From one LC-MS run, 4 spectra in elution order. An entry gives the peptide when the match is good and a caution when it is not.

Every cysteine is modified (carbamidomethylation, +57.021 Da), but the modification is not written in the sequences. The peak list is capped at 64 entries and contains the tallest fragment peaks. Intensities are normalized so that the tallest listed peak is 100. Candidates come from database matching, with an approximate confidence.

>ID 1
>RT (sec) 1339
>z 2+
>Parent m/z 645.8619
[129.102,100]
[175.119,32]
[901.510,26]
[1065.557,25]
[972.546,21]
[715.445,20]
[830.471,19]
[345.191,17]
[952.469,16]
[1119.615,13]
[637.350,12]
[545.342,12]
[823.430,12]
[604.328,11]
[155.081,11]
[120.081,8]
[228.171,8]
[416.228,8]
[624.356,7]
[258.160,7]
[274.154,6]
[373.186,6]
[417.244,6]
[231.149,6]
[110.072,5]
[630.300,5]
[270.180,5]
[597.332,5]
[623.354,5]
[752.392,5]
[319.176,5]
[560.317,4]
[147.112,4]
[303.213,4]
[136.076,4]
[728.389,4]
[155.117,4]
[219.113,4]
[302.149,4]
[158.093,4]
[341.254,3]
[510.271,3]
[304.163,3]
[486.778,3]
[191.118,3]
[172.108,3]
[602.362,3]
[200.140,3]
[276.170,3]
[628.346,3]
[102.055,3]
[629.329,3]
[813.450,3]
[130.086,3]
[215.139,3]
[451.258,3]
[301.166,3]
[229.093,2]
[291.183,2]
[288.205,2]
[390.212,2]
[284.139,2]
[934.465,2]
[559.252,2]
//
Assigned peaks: 175.119 y1 +R | 304.163 y2 +E | 417.244 y3 +L | 545.342 y4 +K | 715.445 y6 +AV | 830.471 y7 +D | 901.510 y8 +A | 451.258 y8^2+ | 972.546 y9 +A | 486.778 y9^2+ | 1119.615 y10 +F | 560.317 y10^2+ | 172.108 b1 +[+43.0058]-K | 319.176 b2 +F | 390.212 b3 +A | 158.093 y1-NH3 | 813.450 y7-NH3 | 301.166 b2-H2O | 302.149 b2-NH3 | 373.186 b3-NH3 | 559.252 b5-NH3 | 291.183 a2 | 637.350 precursor-NH3^2+ | 191.118 internal FA-CO | 219.113 internal FA | 228.171 internal VK | 341.254 internal VKL | 102.055 immonium E | 120.081 immonium F
Candidate: [+43.0058]-KFAADAVKLER
Match probability: 99%
Modified residues: carbamylation on the N-terminus
Neutral mass: 1289.709 Da

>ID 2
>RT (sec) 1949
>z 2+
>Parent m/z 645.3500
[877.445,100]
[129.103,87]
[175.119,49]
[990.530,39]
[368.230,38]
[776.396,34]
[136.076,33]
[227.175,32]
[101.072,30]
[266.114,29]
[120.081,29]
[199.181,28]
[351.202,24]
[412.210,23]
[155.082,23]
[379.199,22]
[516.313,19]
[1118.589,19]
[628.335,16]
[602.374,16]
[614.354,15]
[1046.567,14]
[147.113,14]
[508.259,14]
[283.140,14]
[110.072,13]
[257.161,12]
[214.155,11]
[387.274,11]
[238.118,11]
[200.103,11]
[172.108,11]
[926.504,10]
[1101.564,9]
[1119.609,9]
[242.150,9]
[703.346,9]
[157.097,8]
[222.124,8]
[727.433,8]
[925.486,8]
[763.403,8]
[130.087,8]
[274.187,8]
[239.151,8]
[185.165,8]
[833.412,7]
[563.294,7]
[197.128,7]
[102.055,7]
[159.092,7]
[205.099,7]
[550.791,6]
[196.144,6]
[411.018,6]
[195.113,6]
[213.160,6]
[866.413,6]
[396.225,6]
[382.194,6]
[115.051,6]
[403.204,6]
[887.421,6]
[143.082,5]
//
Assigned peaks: 175.119 y1 +R | 274.187 y2 +V | 387.274 y3 +L | 516.313 y4 +E | 776.396 y6 +ME | 877.445 y7 +T | 990.530 y8 +I | 1118.589 y9 +Q | 172.108 b1 +[+43.0058]-K | 257.161 y2-NH3 | 628.335 y5-NH3 | 1101.564 y9-NH3 | 550.791 y9-H2O^2+ | 283.140 b2-NH3 | 396.225 b3-NH3 | 101.072 immonium Q | 102.055 immonium E
Candidate: [+43.0058]-KQITMEELVR
Match probability: 99%
Modified residues: carbamylation on the N-terminus
Neutral mass: 1288.685 Da

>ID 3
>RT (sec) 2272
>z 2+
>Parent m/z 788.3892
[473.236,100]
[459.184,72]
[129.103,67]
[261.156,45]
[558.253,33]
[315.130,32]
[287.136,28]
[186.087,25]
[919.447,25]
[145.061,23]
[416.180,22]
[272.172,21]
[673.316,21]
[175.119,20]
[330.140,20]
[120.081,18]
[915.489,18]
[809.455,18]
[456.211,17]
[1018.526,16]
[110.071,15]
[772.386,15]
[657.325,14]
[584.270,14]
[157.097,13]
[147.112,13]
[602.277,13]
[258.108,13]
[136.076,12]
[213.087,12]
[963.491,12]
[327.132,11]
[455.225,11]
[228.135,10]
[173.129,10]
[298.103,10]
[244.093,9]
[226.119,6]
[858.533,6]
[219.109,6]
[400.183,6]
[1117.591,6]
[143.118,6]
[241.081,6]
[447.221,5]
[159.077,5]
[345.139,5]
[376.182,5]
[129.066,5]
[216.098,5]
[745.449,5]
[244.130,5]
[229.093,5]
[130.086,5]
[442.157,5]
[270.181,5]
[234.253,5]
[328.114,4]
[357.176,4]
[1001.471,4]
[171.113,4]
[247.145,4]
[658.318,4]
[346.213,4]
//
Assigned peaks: 147.112 y1 +K | 261.156 y2 +N | 376.182 y3 +D | 473.236 y4 +P | 602.277 y5 +E | 673.316 y6 +A | 772.386 y7 +V | 919.447 y8 +F | 1018.526 y9 +V | 1117.591 y10 +V | 145.061 b1 +[+43.0058]-T | 330.140 b3 +GQ | 459.184 b4 +E | 558.253 b5 +V | 657.325 b6 +V | 129.103 y1-H2O | 130.086 y1-NH3 | 244.130 y2-NH3 | 455.225 y4-H2O | 456.211 y4-NH3 | 584.270 y5-H2O | 442.157 b4-NH3 | 143.118 internal VA-CO | 171.113 internal VA | 186.087 internal GQ | 213.087 internal PD | 247.145 internal VF | 258.108 internal QE | 315.130 internal GQE | 327.132 internal PDN | 346.213 internal VVF | 357.176 internal QEV | 120.081 immonium F
Candidate: [+43.0058]-TGQEVVFVAEPDNK
Match probability: 99%
Modified residues: carbamylation on the N-terminus
Neutral mass: 1574.764 Da

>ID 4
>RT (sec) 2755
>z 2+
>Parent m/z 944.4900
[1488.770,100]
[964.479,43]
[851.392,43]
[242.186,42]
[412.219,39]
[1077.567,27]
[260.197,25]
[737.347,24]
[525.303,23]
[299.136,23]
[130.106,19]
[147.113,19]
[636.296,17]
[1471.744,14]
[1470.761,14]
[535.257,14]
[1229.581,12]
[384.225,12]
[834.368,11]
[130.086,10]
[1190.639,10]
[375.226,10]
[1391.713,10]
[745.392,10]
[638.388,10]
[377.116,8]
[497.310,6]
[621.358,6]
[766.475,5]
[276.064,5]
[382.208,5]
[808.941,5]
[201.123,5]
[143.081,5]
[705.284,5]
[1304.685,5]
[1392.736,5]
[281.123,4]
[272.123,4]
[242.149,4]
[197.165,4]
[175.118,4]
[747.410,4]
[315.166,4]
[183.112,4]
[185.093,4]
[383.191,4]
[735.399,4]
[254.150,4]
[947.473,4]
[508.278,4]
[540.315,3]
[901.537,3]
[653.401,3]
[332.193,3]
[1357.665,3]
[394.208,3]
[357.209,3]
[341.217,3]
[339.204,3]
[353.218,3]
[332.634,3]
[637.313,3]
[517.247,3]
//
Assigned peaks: 147.113 y1 +K | 260.197 y2 +L | 375.226 y3 +D | 535.257 y4 +C | 636.296 y5 +T | 737.347 y6 +T | 851.392 y7 +N | 964.479 y8 +L | 1077.567 y9 +L | 1190.639 y10 +L | 1304.685 y11 +N | 1391.713 y12 +S | 1488.770 y13 +P | 808.941 y14^2+ +K | 272.123 b2 +[+43.0058]-DL | 130.086 y1-NH3 | 242.186 y2-H2O | 357.209 y3-H2O | 517.247 y4-H2O | 834.368 y7-NH3 | 1470.761 y13-H2O | 1471.744 y13-NH3 | 382.208 b3-H2O | 383.191 b3-NH3 | 185.093 internal PS | 276.064 internal CD | 281.123 internal PSN-H2O | 299.136 internal PSN | 315.166 internal SNL | 341.217 internal NLL | 412.219 internal PSNL | 525.303 internal PSNLL | 638.388 internal PSNLLL
Candidate: [+43.0058]-DLKPSNLLLNTTCDLK
Match probability: 70%
Next best: [+43.0058]-DLKPSNLLINTTCDLK, 20%
I/L variants: identical fragment masses.
Neutral mass: 1886.965 Da

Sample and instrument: The sample was obtained from Homo sapiens. Sample details: material: lung tissue; clinical group: adjacent non-tumor lung; method: label-free LC-MS/MS, Q Exactive, basic reversed-phase fractionation; fraction: bRPLC fraction 01. Proteolysis was carried out with trypsin. The technique used to fragment the peptides was HCD.